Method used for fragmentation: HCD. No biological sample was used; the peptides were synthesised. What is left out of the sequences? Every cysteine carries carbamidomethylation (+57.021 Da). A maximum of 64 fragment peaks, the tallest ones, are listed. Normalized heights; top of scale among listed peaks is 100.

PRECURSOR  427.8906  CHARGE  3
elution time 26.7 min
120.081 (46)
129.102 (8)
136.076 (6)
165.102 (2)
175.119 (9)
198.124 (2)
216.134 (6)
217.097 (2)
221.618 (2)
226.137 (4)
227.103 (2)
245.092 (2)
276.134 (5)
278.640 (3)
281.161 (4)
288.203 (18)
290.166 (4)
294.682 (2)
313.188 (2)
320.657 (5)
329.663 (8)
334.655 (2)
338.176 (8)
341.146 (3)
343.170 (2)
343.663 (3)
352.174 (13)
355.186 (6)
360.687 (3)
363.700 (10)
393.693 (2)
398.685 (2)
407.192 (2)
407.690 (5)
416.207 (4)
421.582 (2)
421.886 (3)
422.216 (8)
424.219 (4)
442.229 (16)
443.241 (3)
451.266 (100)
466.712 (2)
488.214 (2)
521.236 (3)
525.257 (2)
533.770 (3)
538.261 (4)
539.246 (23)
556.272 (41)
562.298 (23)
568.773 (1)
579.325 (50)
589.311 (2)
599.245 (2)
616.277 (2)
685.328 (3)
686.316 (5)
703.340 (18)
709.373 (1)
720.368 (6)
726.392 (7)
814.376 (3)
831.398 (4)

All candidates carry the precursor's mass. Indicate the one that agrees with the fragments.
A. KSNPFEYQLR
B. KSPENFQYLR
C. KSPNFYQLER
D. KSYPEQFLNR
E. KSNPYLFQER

Best fit: B
Matching b and y ions: 8 for A, 19 for B, 4 for C, 3 for D and 3 for E.

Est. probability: 99%
Fragment matches:
immonium F	120.08
immonium Y	136.08
y1	175.12
b2-H2O	198.12
b2	216.13
b4 2+	221.62
y3 2+	226.14
PE internal	227.10
FQ internal	276.13
b5 2+	278.64
y2	288.20
y4 2+	290.17
b3	313.19
PEN internal	341.15
b6-H2O 2+	343.17
b6-NH3 2+	343.66
b6 2+	352.17
y5-NH3 2+	355.19
y5 2+	363.70
b7-NH3 2+	407.69
b7 2+	416.21
prec-H2O 3+	421.89
prec-NH3 3+	422.22
b4-H2O	424.22
b4	442.23
y3	451.27
PENF internal	488.21
y8-NH3 2+	525.26
y8 2+	533.77
b5-H2O	538.26
b5-NH3	539.25
b5	556.27
y4-NH3	562.30
y9-NH3 2+	568.77
y4	579.33
b6-H2O	685.33
b6-NH3	686.32
b6	703.34
y5-NH3	709.37
y5	726.39
b7-NH3	814.38
b7	831.40